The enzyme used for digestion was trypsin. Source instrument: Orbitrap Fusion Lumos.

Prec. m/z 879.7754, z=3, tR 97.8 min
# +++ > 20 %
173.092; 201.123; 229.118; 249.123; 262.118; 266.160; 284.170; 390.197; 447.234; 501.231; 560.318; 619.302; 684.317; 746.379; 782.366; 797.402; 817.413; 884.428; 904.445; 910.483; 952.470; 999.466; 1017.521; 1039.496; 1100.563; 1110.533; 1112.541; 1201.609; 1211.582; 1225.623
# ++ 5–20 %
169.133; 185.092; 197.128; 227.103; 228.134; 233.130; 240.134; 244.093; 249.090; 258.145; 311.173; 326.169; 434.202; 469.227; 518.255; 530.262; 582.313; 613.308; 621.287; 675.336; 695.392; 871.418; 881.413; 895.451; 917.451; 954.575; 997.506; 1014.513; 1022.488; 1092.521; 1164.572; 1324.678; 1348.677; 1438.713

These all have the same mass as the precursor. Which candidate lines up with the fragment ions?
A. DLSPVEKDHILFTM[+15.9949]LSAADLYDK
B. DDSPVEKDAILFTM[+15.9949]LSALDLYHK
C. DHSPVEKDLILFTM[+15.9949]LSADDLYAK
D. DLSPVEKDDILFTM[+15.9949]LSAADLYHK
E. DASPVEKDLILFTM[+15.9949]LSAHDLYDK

Which one? D, DLSPVEKDDILFTM[+15.9949]LSAADLYHK. The counts of b and y ions that match are 2 for A, 5 for B, 0 for C, 16 for D and 0 for E.

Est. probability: 99%
Ion assignments: internal PV-CO (169.13); internal SP (185.09); internal PV (197.13); a(2) (201.12); b(2) (229.12); internal EK-H2O (240.13); internal TM[+15.9949] (249.09); internal FT (249.12); internal EK (258.15); y(2)-H2O (266.16); y(2) (284.17); internal PVE (326.17); b(8)-NH3 2+ (434.20); y(3) (447.23); y(4) (560.32); b(11) 2+ (613.31); y(5) (675.34); internal PVEKDD (684.32); y(6) (746.38); y(7) (817.41); b(8) (884.43); y(8) (904.45); b(9) (999.47); y(9) (1017.52); b(19) 2+ (1039.50); y(10)-CH4SO (1100.56); b(10) (1112.54); y(10) (1164.57); y(11)-CH4SO (1201.61); b(11) (1225.62); y(12)-CH4SO (1348.68)